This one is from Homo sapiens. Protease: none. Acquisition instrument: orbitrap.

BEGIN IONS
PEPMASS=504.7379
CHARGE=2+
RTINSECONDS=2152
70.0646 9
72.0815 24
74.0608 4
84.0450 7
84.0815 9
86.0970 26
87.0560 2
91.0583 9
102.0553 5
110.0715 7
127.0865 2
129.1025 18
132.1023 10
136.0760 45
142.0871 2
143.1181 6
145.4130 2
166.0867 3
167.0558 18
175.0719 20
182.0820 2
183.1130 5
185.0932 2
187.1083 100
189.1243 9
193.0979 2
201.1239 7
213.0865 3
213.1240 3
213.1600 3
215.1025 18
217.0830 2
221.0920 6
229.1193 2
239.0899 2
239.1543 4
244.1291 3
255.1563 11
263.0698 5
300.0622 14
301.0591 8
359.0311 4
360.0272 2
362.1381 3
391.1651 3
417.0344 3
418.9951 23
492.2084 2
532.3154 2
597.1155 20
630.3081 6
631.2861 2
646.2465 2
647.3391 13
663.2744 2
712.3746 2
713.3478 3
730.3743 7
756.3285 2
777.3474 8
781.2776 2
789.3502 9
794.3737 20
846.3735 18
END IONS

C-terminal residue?
L/I (leucine or isoleucine).

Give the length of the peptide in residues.
A total of 9 residues.

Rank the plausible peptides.
DVM[+15.9949]DKTNGL (prob. 0.99)

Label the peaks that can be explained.
Imm-V at 72.0815, Imm-T at 74.0608, Imm-K-NH3 at 84.0815, Imm-L/I at 86.0970, Imm-N at 87.0560, y1 at 132.1023, a2 at 187.1083, y2 at 189.1243, b2 at 215.1025, internal-DK at 244.1291, internal-M[+15.9949]D at 263.0698, b3 at 362.1381, internal-M[+15.9949]DK at 391.1651, y5 at 532.3154, y6-NH3 at 630.3081, y6 at 647.3391, y7-CH4SO at 730.3743, y7-NH3 at 777.3474, y7 at 794.3737

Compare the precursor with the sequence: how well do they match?
The deviation from the calculated m/z of 504.7370 is +1.9 ppm.

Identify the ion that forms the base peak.
m/z 187.1083 is labelled a2, which refers to the first 2 residues (DV), charge 1+, minus CO.